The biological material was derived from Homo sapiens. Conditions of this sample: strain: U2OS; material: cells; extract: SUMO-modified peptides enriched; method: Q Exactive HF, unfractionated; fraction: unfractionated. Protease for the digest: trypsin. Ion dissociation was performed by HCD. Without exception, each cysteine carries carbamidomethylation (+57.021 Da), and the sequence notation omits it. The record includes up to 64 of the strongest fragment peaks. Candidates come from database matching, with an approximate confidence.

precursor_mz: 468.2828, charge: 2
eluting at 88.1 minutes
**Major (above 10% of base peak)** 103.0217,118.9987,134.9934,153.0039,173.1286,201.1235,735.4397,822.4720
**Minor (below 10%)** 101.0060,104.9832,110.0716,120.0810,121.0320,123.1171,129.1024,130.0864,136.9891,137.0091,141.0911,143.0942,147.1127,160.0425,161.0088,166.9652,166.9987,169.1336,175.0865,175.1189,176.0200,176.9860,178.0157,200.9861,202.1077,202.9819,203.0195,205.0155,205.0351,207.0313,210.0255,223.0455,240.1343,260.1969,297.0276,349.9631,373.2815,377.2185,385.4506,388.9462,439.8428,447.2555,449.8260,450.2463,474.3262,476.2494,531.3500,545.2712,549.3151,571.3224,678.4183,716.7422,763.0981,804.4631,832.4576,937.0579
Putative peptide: ISGFGTLLK
Certainty: 99%
Theoretical neutral mass: 934.5488 Da; Error: +2.4 ppm; Backbone bonds with an ion: 8 of 8; Protein match: Zinc finger protein 518A (ZNF518A, Q6AHZ1); Protein positions: 881-889; Organism: Homo sapiens; Residues the ladder does not order: none
Peak identities:
* 120.0810 = F immonium
* 129.1024 = y1-H2O
* 130.0864 = y1-NH3
* 147.1127 = y1
* 173.1286 = a2
* 201.1235 = b2
* 240.1343 = b3-H2O
* 260.1969 = y2
* 373.2815 = y3
* 474.3262 = y4
* 531.3500 = y5
* 545.2712 = b6-H2O
* 678.4183 = y6
* 735.4397 = y7
* 804.4631 = y8-H2O
* 822.4720 = y8